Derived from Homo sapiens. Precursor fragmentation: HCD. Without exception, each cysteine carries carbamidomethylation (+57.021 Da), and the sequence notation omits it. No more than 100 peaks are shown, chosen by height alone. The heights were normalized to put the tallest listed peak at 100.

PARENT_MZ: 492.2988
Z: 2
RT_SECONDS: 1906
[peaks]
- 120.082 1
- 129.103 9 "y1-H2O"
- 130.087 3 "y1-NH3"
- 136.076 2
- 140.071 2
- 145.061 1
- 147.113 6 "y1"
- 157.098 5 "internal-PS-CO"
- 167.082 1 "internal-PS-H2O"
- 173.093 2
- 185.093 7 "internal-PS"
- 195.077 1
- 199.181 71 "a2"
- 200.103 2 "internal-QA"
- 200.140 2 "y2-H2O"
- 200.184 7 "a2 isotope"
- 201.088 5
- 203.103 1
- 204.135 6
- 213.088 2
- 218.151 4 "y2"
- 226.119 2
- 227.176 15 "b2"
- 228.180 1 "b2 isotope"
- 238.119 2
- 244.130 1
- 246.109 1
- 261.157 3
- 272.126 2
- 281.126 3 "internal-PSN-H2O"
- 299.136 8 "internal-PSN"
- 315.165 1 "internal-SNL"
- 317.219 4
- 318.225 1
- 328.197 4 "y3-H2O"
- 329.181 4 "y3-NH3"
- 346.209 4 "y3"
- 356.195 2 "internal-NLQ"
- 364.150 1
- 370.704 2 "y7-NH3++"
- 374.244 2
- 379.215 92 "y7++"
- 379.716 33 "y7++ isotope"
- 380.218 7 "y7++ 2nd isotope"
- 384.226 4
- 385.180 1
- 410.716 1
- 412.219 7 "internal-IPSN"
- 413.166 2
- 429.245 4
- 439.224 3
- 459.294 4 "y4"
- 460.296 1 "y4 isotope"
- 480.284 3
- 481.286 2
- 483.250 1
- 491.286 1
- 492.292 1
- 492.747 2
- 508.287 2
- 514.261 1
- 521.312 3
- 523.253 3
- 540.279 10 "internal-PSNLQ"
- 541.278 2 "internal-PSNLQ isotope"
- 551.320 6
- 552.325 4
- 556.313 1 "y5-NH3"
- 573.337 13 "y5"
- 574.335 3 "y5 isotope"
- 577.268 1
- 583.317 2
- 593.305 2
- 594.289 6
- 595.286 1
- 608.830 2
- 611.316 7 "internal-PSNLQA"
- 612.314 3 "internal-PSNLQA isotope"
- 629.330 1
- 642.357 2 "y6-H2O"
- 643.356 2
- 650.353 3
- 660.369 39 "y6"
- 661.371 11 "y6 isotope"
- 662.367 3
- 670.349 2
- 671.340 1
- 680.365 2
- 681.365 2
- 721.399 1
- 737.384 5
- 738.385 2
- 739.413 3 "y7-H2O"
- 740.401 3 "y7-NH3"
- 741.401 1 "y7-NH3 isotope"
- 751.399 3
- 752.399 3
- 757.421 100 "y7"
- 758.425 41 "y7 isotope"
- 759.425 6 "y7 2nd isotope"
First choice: IIPSNLQAK, 0.99
PTMs: none
Molecular formula: C44H78N12O13
Theoretical neutral mass: 982.5811 Da
Precursor error: +1.9 ppm
Intensity explained: 81%
Protein: Integrin alpha-9 (ITGA9, Q13797)
Location: 164-172